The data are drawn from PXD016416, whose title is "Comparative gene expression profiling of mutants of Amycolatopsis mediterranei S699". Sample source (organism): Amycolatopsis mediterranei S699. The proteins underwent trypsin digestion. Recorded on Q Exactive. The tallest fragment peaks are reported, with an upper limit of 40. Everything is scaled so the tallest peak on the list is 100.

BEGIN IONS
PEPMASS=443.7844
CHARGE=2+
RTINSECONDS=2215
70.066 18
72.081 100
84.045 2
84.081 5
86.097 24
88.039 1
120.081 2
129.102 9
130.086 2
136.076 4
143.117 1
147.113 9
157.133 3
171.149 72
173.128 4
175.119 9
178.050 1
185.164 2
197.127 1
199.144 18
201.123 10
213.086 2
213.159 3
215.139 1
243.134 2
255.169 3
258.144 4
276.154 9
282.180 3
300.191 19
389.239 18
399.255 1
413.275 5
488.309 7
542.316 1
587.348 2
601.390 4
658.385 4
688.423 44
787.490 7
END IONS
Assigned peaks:
| m/z | ion |
|---|---|
| 72.08 | imm V |
| 84.05 | imm E-H2O |
| 84.08 | imm K-NH3 |
| 86.10 | imm L/I |
| 129.10 | y1-H2O |
| 130.09 | y1-NH3 |
| 147.11 | y1 |
| 171.15 | a2 |
| 173.13 | int. SL-CO |
| 185.16 | int. LV-CO |
| 199.14 | b2 |
| 201.12 | int. SL |
| 213.16 | int. LV |
| 215.14 | int. LE-CO |
| 243.13 | int. LE |
| 258.14 | y2-H2O |
| 276.15 | y2 |
| 282.18 | int. VSL-H2O |
| 300.19 | int. VSL |
| 389.24 | y3 |
| 399.26 | b4 |
| 413.28 | int. SLVL |
| 488.31 | y4 |
| 601.39 | y5 |
| 688.42 | y6 |
| 787.49 | y7 |
Leading candidate: VVSLVLEK
Posterior probability: 0.99
Precursor mass error: +0.8 ppm | Share of listed intensity explained: 88% | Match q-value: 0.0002 | Source protein: 4-amino-4-deoxychorismate lyase (RAM_46260, A0A9R0P7L1) | Residues: 73-80 | Taxon: Amycolatopsis mediterranei | Observed mass: 885.554 Da | Residues the ladder does not order: none